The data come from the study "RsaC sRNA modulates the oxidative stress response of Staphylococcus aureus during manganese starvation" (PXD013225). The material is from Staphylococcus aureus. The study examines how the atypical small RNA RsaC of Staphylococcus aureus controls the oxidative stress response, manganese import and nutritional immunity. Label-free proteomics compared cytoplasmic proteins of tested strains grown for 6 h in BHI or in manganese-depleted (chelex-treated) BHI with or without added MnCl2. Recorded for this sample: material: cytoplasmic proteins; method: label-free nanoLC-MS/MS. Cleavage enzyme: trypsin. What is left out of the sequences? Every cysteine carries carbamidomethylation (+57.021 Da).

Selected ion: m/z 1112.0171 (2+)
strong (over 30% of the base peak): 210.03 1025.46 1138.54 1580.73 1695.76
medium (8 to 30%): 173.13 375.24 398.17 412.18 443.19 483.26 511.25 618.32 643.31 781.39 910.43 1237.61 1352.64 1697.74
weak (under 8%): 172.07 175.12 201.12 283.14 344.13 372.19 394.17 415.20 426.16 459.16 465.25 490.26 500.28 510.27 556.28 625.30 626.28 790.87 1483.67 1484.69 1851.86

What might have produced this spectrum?
SLGNGVDPMDVIDEYGADSLR (99%)

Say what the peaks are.
y1+ +R 175.12 | y3+ +SL 375.24 | y4+ +D 490.26 | y6+ +GA 618.32 | y7+ +Y 781.39 | y8+ +E 910.43 | y9+ +D 1025.46 | y10+ +I 1138.54 | y11+ +V 1237.61 | y12+ +D 1352.64 | y13+ +M 1483.67 | y14+ +P 1580.73 | y14++ 790.87 | y15+ +D 1695.76 | y17+ +GV 1851.86 | b2+ +SL 201.12 | b4+ +GN 372.19 | b7+ +GVD 643.31 | b5-NH3+ 412.18 | b6-H2O+ 510.27 | b6-NH3+ 511.25 | b7-H2O+ 625.30 | b7-NH3+ 626.28 | a2+ 173.13 | int(GN) 172.07 | int(DPM) 344.13 | int(VDPM) 443.19 | int(DPMD) 459.16 | int(PMDVI) 556.28

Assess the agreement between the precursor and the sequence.
The mass error is +1.6 ppm, as the calculated m/z is 1112.0153.

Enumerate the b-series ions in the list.
b2, b4 and b7.

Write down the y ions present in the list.
y1, y3, y4, y6, y7, y8, y9, y10, y11, y12, y13, y14, y15 and y17.